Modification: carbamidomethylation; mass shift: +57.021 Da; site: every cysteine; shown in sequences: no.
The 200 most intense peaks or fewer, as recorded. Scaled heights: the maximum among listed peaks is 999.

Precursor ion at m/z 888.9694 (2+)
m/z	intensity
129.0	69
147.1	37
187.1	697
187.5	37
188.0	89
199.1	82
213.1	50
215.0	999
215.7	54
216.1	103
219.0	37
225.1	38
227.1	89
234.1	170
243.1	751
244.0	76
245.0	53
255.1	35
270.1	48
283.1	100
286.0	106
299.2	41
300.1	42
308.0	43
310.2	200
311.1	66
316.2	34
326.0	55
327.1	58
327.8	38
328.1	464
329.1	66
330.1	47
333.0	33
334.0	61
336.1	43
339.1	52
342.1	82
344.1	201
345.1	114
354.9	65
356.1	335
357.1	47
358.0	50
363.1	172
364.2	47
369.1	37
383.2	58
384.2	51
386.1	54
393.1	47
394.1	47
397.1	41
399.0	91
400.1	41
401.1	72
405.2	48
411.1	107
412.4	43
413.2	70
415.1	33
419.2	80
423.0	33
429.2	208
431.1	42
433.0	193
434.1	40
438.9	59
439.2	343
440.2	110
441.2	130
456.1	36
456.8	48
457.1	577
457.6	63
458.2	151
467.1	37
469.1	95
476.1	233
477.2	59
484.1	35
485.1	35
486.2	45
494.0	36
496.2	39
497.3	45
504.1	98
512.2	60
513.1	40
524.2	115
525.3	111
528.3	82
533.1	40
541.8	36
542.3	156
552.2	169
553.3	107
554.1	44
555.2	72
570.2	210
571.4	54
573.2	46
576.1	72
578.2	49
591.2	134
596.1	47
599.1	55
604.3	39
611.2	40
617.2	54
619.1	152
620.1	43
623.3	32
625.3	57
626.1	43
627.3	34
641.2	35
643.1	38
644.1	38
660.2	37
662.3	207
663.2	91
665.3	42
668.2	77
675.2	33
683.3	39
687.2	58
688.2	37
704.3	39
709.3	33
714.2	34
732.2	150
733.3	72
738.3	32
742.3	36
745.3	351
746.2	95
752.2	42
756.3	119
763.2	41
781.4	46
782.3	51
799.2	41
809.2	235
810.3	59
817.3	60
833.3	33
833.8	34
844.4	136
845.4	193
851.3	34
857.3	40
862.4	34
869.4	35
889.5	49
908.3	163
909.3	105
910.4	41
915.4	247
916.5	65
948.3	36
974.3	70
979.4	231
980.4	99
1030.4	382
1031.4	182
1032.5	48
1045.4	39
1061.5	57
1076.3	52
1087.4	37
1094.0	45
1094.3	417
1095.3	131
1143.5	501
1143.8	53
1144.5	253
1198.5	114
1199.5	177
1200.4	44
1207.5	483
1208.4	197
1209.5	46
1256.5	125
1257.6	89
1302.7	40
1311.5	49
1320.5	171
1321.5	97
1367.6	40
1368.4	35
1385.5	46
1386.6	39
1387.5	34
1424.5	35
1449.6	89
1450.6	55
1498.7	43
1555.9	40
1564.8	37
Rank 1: TLLEIIDAVM(+15.99)ADIESK (99%)
Modifications: oxidation on M10
Matched intensity: 40%
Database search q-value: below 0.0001
Species: Trichodesmium erythraeum
Precursor neutral mass: 1775.924 Da
Stretches of unproven order: T1-L2
Explained peaks:
mz,ion
129.0,y1-H2O
147.1,y1
187.1,a2
215.0,b2
234.1,y2
300.1,a3
310.2,b3-H2O
328.1,b3
363.1,y3
364.2,y3 isotope
429.2,a4
439.2,b4-H2O
440.2,b4-H2O isotope
457.1,b4
476.1,y4
477.2,y4 isotope
542.3,a5
552.2,b5-H2O
570.2,b5
571.4,b5 isotope
573.2,y5-H2O
591.2,y5
662.3,y6
663.2,y6 isotope
665.3,b6-H2O
683.3,b6
809.2,y7
810.3,y7 isotope
851.3,b8-H2O
869.4,b8
908.3,y8
909.3,y8 isotope
979.4,y9
980.4,y9 isotope
1094.3,y10
1095.3,y10 isotope
1207.5,y11
1208.4,y11 isotope
1320.5,y12
1321.5,y12 isotope
1449.6,y13
1450.6,y13 isotope

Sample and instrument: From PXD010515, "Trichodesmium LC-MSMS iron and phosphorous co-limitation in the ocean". Biological source: Trichodesmium erythraeum IMS101. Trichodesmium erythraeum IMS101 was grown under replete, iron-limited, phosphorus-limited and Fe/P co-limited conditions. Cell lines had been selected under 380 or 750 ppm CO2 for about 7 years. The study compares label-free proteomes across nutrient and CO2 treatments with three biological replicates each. Conditions of this sample: strain: IMS101. Cleaved with trypsin. MS/MS acquired on Orbitrap Fusion. Fragment masses are of low resolution, good to about 0.5 m/z.